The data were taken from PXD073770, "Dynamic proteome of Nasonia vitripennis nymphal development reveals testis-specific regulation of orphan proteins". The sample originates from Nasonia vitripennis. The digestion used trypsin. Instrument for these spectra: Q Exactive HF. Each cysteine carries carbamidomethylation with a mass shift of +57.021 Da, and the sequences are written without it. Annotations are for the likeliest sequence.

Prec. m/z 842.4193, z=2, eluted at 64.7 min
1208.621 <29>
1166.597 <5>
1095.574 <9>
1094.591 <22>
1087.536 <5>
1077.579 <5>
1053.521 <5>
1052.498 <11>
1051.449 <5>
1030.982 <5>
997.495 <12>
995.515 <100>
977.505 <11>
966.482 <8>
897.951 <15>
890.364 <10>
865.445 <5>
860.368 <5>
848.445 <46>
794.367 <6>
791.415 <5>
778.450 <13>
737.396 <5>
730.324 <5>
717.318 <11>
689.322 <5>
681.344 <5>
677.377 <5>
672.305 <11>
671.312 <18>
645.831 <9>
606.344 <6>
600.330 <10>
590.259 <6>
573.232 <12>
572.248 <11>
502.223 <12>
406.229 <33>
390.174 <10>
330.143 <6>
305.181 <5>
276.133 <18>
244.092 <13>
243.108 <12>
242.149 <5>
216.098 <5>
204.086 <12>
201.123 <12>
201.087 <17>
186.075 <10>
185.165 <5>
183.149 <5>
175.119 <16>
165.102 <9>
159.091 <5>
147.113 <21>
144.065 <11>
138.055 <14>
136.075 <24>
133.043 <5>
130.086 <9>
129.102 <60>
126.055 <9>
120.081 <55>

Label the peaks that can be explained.
y1 (147.113); y3 (305.181); y4 (406.229); y6 (606.344); y7 (677.377); y8 (791.415); y9 (848.445); y10 (995.515); y11 (1094.591); y12 (1208.621); b2 (201.087); b5 (590.259); b6 (689.322); y1-H2O (129.102); y1-NH3 (130.086); y10-H2O (977.505); b3-H2O (330.143); b5-H2O (572.248); b5-NH3 (573.232); b6-H2O (671.312); b6-NH3 (672.305); TV internal (201.123); QN internal (243.108); FQ internal (276.133); FQN internal (390.174); F immonium (120.081)

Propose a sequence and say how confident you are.
EAFQNVFGNATVTGTK
Estimated probability: 99%

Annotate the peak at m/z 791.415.
m/z 791.415 is assigned as y8, that is, the last 8 residues (NATVTGTK), charge 1+.

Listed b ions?
b2, b5 and b6.

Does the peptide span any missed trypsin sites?
Zero missed sites.

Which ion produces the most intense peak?
m/z 995.515, ion y10, the last 10 residues (FGNATVTGTK), charge 1+.